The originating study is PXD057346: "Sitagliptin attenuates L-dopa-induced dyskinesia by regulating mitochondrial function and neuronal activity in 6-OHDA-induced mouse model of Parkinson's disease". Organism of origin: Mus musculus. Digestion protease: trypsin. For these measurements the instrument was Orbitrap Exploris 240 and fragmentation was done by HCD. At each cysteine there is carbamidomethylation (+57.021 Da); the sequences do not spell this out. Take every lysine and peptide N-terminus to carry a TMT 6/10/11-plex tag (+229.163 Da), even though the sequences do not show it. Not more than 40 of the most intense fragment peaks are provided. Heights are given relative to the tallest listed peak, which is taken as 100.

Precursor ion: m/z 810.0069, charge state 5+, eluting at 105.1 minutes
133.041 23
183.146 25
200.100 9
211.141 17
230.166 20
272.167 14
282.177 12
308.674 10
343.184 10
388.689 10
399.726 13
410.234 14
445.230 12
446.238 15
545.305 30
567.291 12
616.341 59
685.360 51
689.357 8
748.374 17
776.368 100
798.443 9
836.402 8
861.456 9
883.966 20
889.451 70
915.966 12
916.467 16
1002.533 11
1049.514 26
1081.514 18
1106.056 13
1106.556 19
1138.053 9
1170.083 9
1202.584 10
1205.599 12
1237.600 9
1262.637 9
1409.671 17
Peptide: SEVACLLASSDPLAQISEDKPYAELWM[+15.9949]GTHPR
Conf.: strong, 90%
Calculated mass: 4045.0331 Da | Precursor error: -8.6 ppm | Bond coverage: 12 of 31 | From protein: Mannose-6-phosphate isomerase (Mpi, Q924M7) | Position in protein: 25-56 | Organism: Mus musculus | Observed mass: 4044.998 Da | Order taken from the database: S1-E2, A8-L13, A14-Q15, S17-D19, K20-M27, G28-H30, P31-R32
Assignments:
133.041	Imm-C(cam)
183.146	int(PL-CO)
200.100	int(AQ)
211.141	int(PL)
230.166	cleaved tag
272.167	y2
282.177	int(PLA)
410.234	int(PLAQ)
446.238	b2
545.305	b3
567.291	y5
616.341	b4
689.357	int(SEDK)
748.374	a5
776.368	b5
836.402	y7-CH4SO
861.456	a6
883.966	y13-CH4SO++
889.451	b6
915.966	y13++
916.467	y13++ M+1
1002.533	b7
1049.514	y16-CH4SO++
1081.514	y16++
1106.056	y17-CH4SO++
1106.556	y17-CH4SO++ M+1
1138.053	y17++
1205.599	y19-CH4SO++
1237.600	y19++
1409.671	y12-CH4SO